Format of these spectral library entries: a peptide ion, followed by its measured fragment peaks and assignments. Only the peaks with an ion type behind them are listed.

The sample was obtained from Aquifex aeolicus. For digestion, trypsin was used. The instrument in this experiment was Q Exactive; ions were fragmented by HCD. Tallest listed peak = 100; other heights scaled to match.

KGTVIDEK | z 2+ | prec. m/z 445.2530
168.113 3 b2-H2O
169.097 7 b2-NH3
173.129 2 internal TV-CO
186.124 10 b2
201.124 4 internal TV
229.119 3 internal ID
245.078 2 internal DE
258.145 100 y2-H2O
269.160 2 b3-H2O
270.144 4 b3-NH3
276.155 86 y2
287.172 4 b3
328.187 3 internal VID
358.162 3 internal IDE
358.245 6 a4
368.229 3 b4-H2O
369.213 6 b4-NH3
371.229 3 internal GTVI
373.171 5 y3-H2O
386.240 9 b4
391.183 23 y3
429.233 3 internal TVID
436.248 13 precursor-H2O²⁺
436.740 39 precursor-NH3²⁺
471.329 5 a5
481.314 3 b5-H2O
482.301 3 b5-NH3
486.254 7 y4-H2O
499.326 7 b5
504.267 19 y4
586.355 5 a6
596.340 11 b6-H2O
597.330 16 b6-NH3
603.335 12 y5
614.351 75 b6
686.372 2 y6-H2O
704.382 19 y6
715.397 3 a7
725.384 3 b7-H2O
726.374 3 b7-NH3
743.394 18 b7
761.404 96 y7
ID confidence: firm, 99%

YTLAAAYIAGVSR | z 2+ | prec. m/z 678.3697
157.133 6 internal LA-CO
175.119 6 y1
185.128 10 internal LA
187.144 5 internal TL-CO
207.113 5 internal AY-CO
214.118 4 internal AAA
215.138 8 internal TL
235.108 3 internal AY
237.123 27 a2
245.126 4 y2-NH3
247.107 41 b2-H2O
249.160 4 internal YI-CO
256.164 7 internal LAA
262.150 5 y2
265.118 27 b2
268.165 3 internal TLA-H2O
277.154 4 internal YI
286.175 12 internal TLA
306.144 4 internal AAY
327.203 5 internal LAAA
357.214 6 internal TLAA
360.191 39 b3-H2O
377.181 2 internal AAAY
378.203 9 b3
418.240 21 y4
421.243 5 a4
431.227 5 b4-H2O
449.240 8 b4
489.277 31 y5
492.281 3 a5
502.266 6 b5-H2O
520.276 5 b5
573.302 6 b6-H2O
591.312 5 b6
602.361 32 y6
736.368 3 b7-H2O
765.424 72 y7
836.461 83 y8
907.498 100 y9
978.535 84 y10
995.513 3 b10
1091.620 46 y11
ID confidence: firm, 99%

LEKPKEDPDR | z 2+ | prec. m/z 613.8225
175.119 19 y1
215.140 9 a2
226.155 6 internal KP
240.135 13 internal EK-H2O
243.135 7 b2
258.145 4 internal EK
387.199 64 y3
428.711 12 y7²⁺
470.225 9 internal PKED
483.752 2 y8-H2O²⁺
484.249 3 y8-NH3²⁺
492.759 33 y8²⁺
502.227 4 y4
557.285 8 y9²⁺
604.819 3 precursor-H2O²⁺
631.272 4 y5
759.371 6 y6
838.406 2 y7-H2O
840.446 24 b7
856.416 100 y7
984.519 7 y8
1052.528 4 b9
ID confidence: firm, 99%

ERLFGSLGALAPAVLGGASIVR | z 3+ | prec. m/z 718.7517
158.092 4 y1-NH3
159.078 6 internal AS
169.097 33 internal AP
171.113 4 internal LG
175.119 17 y1
201.123 8 internal SL
228.134 5 internal LGG
240.134 13 internal APA
242.149 4 internal LGA
268.166 22 internal PAV
339.202 4 internal APAV
381.250 6 internal PAVL
430.734 9 b8²⁺
457.248 7 b9-H2O²⁺
466.253 11 b9²⁺
520.317 18 y11²⁺
522.794 5 b10²⁺
545.336 5 y5
558.314 4 b11²⁺
602.363 19 y6
606.844 4 b12²⁺
659.384 84 y7
772.467 48 y8
860.469 15 b8
871.536 16 y9
903.503 6 a9
931.499 56 b9
942.574 10 y10
1039.627 100 y11
1044.587 24 b10
1087.621 15 a11
1110.668 10 y12
1115.621 57 b11
1382.789 9 b14
ID confidence: firm, 98%

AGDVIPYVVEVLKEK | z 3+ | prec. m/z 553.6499
183.149 9 internal IP-CO
185.165 31 internal VI-CO
187.107 14 internal DV-CO
201.123 24 internal VE-CO
211.144 18 internal IP
213.160 13 internal VI
215.103 14 internal DV
229.118 15 internal VE
233.128 44 internal PY-CO
242.186 7 internal LK
244.093 61 b3
258.144 5 y2-H2O
261.122 39 internal PY
272.125 28 internal GDV
276.155 9 y2
310.211 6 internal VIP
315.166 31 a4
328.186 10 internal DVI
343.161 29 b4
360.191 23 internal PYV
404.250 18 y3
459.260 6 internal PYVV
517.333 8 y4
602.353 100 y10²⁺
616.402 21 y5
658.892 26 y11²⁺
745.450 29 y6
844.513 36 y7
943.581 44 y8
1106.641 20 y9
1203.695 51 y10
ID confidence: firm, 99%